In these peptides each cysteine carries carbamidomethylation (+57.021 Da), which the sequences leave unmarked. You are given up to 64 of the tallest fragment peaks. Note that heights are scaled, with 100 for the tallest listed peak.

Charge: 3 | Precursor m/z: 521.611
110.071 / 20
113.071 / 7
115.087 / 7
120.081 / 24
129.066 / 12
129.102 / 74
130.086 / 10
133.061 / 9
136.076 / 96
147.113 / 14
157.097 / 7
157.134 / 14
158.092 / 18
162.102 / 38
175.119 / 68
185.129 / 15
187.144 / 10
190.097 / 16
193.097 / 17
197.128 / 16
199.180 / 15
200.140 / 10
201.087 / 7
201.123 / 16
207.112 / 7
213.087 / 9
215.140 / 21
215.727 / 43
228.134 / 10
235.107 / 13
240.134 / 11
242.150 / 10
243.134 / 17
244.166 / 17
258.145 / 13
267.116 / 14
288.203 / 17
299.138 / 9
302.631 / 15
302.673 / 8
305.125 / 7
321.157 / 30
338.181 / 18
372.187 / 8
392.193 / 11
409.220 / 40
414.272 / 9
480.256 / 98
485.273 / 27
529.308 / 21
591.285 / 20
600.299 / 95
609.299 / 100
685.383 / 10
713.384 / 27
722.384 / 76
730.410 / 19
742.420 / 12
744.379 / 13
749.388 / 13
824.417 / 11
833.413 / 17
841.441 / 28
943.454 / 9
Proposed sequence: KENIDLQLEAAYR
Confidence: high, 99%
Modified residues: none | Calculated monoisotopic mass: 1561.8100 Da | Explained intensity: 61% | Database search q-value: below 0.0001 | Protein's organism: Echinococcus multilocularis
Peak annotations: 175.119 y1, 338.181 y2, 409.220 y3, 480.256 y4, 609.299 y5, 722.384 y6, 258.145 b2, 372.187 b3, 485.273 b4, 600.299 b5, 713.384 b6, 841.441 b7, 158.092 y1-NH3, 321.157 y2-NH3, 392.193 y3-NH3, 591.285 y5-H2O, 833.413 y7-NH3, 240.134 b2-H2O, 824.417 b7-NH3, 685.383 a6, 200.140 internal-NI-CO, 201.087 internal-EA, 207.112 internal-AY-CO, 215.140 internal-LE-CO, 228.134 internal-NI, 235.107 internal-AY, 242.150 internal-LQ, 243.134 internal-LE, 136.076 Imm-Y

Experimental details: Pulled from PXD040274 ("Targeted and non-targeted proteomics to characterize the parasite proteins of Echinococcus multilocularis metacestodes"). Organism(s): Echinococcus multilocularis. Recorded for this sample: material: metacestode vesicle tissue; method: nanoLC C18, Q Exactive, data-dependent label-free. The protease used was trypsin. MS/MS fragmentation: HCD.